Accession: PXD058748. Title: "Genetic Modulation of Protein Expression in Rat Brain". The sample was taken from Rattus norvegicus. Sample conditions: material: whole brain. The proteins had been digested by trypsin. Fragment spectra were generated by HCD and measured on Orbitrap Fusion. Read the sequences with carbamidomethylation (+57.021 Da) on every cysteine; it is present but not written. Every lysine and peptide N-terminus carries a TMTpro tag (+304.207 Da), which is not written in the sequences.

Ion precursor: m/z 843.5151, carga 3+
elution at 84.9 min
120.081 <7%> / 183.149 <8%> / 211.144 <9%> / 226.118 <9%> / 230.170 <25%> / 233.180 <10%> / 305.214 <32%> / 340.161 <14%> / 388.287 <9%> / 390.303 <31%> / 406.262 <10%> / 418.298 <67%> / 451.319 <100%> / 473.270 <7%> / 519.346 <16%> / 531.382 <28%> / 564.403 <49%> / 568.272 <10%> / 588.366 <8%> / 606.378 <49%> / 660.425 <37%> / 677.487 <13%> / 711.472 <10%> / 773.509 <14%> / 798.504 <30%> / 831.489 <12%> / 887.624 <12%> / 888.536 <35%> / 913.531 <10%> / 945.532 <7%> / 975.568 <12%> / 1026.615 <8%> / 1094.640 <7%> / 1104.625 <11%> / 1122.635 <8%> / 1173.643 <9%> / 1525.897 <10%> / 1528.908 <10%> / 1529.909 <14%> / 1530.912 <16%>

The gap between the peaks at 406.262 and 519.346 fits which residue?
Gap of 113.084 observed, consistent with residue mass 113.084 for leucine or isoleucine (L/I).

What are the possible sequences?
1) TISPQNIDILQNPLLIK	99%

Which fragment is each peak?
305.214 cleaved tag, 340.161 int PQN, 406.262 b1, 451.319 y1, 519.346 b2, 564.403 y2, 568.272 int PQNID, 588.366 b3-H2O, 606.378 b3, 677.487 y3, 831.489 b5, 887.624 y5, 945.532 b6, 1173.643 b8

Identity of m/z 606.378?
The peak at m/z 606.378 belongs to b3, i.e. the first 3 residues (TIS), charge 1+.